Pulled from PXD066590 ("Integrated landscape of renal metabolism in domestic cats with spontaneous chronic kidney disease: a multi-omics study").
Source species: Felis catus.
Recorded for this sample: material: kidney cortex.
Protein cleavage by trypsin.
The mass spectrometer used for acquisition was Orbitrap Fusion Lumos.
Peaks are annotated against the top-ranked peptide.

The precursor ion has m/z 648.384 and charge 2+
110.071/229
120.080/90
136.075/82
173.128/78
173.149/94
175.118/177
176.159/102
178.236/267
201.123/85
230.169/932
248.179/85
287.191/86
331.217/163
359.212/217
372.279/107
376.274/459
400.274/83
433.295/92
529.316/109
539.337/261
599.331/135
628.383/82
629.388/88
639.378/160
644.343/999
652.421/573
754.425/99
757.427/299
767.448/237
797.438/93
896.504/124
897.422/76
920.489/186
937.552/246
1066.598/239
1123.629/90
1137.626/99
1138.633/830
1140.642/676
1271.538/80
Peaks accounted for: 376.274 = y1; 539.337 = y2; 652.421 = y3; 767.448 = y4; 937.552 = y6; 359.212 = b1; 529.316 = b3; 644.343 = b4; 757.427 = b5; 920.489 = b6; 331.217 = a1; 639.378 = prec-H2O^2+; 136.075 = immonium Y; 230.169 = cleaved tag
Best match: (+229.16)-EGLDIYK(+229.16) - 99%
Mods: a TMT 6/10/11-plex tag on the N-terminus and a TMT 6/10/11-plex tag on K7
Matched intensity: 53%
Bond coverage: 5 of 6
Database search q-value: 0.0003
From protein: ENTH domain-containing protein (PICALM, A0ABI7YYW7)
Location: 232-238
Neutral mass: 1294.753 Da
Order taken from the database: G2-L3